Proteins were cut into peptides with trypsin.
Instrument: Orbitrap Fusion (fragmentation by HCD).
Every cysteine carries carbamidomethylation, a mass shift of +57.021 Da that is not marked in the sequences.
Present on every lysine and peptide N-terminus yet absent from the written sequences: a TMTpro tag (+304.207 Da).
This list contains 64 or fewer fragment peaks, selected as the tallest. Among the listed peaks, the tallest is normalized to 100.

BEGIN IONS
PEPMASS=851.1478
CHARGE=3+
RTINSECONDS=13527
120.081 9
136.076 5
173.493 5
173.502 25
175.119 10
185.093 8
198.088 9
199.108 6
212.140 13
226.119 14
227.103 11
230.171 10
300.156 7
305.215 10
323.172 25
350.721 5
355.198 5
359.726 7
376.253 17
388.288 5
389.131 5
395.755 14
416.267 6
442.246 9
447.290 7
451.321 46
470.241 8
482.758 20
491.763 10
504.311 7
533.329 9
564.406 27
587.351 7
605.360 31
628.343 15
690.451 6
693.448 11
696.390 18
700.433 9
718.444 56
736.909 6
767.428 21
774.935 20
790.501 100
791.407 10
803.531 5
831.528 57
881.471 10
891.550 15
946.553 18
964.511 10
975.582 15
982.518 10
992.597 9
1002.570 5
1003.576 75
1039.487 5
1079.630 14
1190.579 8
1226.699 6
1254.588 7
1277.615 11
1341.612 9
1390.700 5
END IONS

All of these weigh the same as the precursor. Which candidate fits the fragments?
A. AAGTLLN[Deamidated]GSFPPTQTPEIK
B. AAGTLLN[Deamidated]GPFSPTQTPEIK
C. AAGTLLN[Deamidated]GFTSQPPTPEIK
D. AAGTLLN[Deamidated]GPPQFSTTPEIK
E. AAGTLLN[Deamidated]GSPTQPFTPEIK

Best fit: D

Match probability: 99%
Peak assignments:
- 120.081: Imm-F
- 199.108: int TP
- 226.119: int PQ
- 227.103: int PE
- 300.156: int TTP
- 305.215: cleaved tag
- 323.172: int PPQ
- 376.253: b1+
- 395.755: y4++
- 447.290: b2+
- 451.321: y1+
- 470.241: int PPQF
- 504.311: b3+
- 564.406: y2+
- 587.351: b4-H2O+
- 605.360: b4+
- 690.451: a5+
- 693.448: y3+
- 700.433: b5-H2O+
- 718.444: b5+
- 774.935: y11++
- 790.501: y4+
- 803.531: a6+
- 831.528: b6+
- 891.550: y5+
- 946.553: b7+
- 975.582: a8+
- 992.597: y6+
- 1003.576: b8+
- 1079.630: y7+
- 1226.699: y8+